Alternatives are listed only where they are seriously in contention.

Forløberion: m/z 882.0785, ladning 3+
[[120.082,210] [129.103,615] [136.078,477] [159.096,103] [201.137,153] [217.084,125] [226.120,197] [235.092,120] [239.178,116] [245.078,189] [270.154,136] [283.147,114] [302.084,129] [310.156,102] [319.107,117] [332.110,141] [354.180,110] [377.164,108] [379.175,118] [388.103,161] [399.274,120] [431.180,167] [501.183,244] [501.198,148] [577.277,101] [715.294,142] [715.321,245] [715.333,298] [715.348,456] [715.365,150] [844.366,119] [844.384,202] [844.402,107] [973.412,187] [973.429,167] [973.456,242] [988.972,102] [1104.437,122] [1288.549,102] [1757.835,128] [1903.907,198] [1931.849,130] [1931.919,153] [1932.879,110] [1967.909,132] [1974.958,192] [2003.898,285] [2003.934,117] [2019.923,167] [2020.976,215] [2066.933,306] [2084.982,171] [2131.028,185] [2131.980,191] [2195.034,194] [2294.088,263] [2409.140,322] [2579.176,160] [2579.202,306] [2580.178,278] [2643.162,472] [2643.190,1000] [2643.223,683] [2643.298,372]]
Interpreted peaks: [(235.092, "y2"), (577.277, "y5"), (2131.980, "y18"), (270.154, "b2"), (715.333, "b7"), (844.384, "b8"), (973.429, "b9"), (1104.437, "b10"), (217.084, "y2-H2O"), (332.110, "y3-H2O"), (431.180, "y4-H2O"), (310.156, "b3-NH3"), (1932.879, "b17-CH4SO"), (2003.898, "b18-CH4SO"), (120.082, "Imm-F")]
Candidates:
* [Acetyl]-ARGSVSDEEMM[Oxidation]ELREAFAKVDTD (likely, 75%)
* [Acetyl]-ARGSVSDEEM[Oxidation]MELREAFAKVDTD (long shot, 15%)
Too few site-determining ions to place the modification firmly.
Protein match: Plastin-2 (LCP1, P13796)
Protein's organism: Homo sapiens
Measured neutral mass: 2643.214 Da

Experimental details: Sample: Homo sapiens. The sample: run type: fraction series; strain: IHW09090; material: HLA-homozygous B lymphoblastoid cells; medium: RPMI with 15% fetal bovine serum and sodium pyruvate; extract: HLA-DQ-bound peptides (SPVL3 antibody affinity eluate); fraction: RP-HPLC fraction 25. The workflow contained no protease digestion step. Instrument for these spectra: TripleTOF 5600.